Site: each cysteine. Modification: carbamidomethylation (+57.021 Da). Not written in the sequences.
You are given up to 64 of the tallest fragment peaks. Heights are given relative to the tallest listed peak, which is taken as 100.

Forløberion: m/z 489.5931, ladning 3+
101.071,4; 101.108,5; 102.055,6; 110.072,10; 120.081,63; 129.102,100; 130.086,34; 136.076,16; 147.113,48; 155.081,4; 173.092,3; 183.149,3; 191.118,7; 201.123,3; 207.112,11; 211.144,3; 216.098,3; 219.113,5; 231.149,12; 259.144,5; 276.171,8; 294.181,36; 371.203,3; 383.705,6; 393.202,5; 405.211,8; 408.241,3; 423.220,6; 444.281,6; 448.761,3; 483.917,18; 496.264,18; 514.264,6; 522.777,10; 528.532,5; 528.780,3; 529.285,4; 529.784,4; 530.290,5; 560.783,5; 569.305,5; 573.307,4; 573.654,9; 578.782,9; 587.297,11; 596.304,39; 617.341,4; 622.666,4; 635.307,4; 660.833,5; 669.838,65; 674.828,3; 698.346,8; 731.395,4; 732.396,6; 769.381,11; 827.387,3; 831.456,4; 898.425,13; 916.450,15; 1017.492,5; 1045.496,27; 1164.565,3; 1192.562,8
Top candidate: KFAELRSPN(+0.98)EFK
Assignment confidence: confident
Modifications: deamidation on N9; Formula: C67H103N17O20; Calculated monoisotopic mass: 1465.7565 Da; Bonds covered: 8 of 11; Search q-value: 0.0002; Source protein: Cytosolic non-specific dipeptidase (CNDP2, Q96KP4); Protein positions: 364-375; Taxon: Homo sapiens; Precursor neutral mass: 1465.757 Da; Stretches of unproven order: L5-S7, P8-N9
Assignments:
101.071,4 unknown; 101.108,5 a1+; 102.055,6 immonium E; 110.072,10 unknown; 120.081,63 immonium F; 129.102,100 y1-H2O+; 130.086,34 y1-NH3+; 136.076,16 unknown; 147.113,48 y1+; 155.081,4 unknown; 173.092,3 unknown; 183.149,3 unknown; 191.118,7 int FA-CO; 201.123,3 unknown; 207.112,11 unknown; 211.144,3 unknown; 216.098,3 unknown; 219.113,5 int FA; 231.149,12 unknown; 259.144,5 b2-NH3+; 276.171,8 b2+; 294.181,36 y2+; 371.203,3 unknown; 383.705,6 unknown; 393.202,5 unknown; 405.211,8 y3-H2O+; 408.241,3 unknown; 423.220,6 y3+; 444.281,6 unknown; 448.761,3 unknown; 483.917,18 precursor-NH3+++; 496.264,18 y8++; 514.264,6 b9-NH3++; 522.777,10 b9++; 528.532,5 unknown; 528.780,3 unknown; 529.285,4 unknown; 529.784,4 unknown; 530.290,5 unknown; 560.783,5 y9++; 569.305,5 unknown; 573.307,4 unknown; 573.654,9 unknown; 578.782,9 b10-NH3++; 587.297,11 b10++; 596.304,39 y10++; 617.341,4 unknown; 622.666,4 unknown; 635.307,4 y5+; 660.833,5 b11++; 669.838,65 y11++; 674.828,3 unknown; 698.346,8 unknown; 731.395,4 unknown; 732.396,6 unknown; 769.381,11 unknown; 827.387,3 unknown; 831.456,4 unknown; 898.425,13 unknown; 916.450,15 unknown; 1017.492,5 unknown; 1045.496,27 unknown; 1164.565,3 unknown; 1192.562,8 unknown

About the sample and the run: Source organism: Homo sapiens. The protein sample was treated with trypsin for digestion. Fragmentation = HCD.